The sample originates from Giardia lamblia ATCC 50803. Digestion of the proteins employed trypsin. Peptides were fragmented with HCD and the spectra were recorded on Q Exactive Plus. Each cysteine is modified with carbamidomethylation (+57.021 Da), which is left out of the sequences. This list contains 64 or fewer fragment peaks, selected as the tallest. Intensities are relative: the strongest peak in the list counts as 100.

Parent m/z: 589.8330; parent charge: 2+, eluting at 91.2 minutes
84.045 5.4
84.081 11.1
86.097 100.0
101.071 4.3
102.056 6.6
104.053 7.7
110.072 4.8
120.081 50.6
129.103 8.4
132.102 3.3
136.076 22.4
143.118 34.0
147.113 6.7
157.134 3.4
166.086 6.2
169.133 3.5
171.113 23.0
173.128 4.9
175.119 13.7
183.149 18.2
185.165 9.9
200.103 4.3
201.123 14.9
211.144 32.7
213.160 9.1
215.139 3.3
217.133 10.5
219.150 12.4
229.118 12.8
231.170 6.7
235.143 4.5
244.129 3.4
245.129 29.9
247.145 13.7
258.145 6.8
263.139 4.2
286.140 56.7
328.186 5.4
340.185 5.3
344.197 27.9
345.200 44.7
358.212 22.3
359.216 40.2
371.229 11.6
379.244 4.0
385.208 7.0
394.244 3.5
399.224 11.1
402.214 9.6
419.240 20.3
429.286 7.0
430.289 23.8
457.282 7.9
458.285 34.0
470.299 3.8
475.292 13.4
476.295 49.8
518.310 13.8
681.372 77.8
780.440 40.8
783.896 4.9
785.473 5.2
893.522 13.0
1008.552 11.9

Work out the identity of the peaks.
175.119	y1
419.240	y3
518.310	y4
681.372	y5
780.440	y6
893.522	y7
1008.552	y8
171.113	b2
286.140	b3
399.224	b4
402.214	y3-NH3
143.118	a2
258.145	a3
371.229	a4
185.165	LV-CO internal
201.123	LD-CO internal
213.160	LV internal
217.133	PF-CO internal
229.118	LD internal
235.143	VY-CO internal
245.129	PF internal
263.139	VY internal
328.186	DLV internal
344.197	VPF internal
475.292	LVYV internal
86.097	immonium L/I
120.081	immonium F
136.076	immonium Y

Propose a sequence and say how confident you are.
GLDLVYVPFR, confident, 99%

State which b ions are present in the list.
b2, b3 and b4.

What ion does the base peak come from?
mz=86.097; ion=immonium L/I; description=the immonium ion of leucine or isoleucine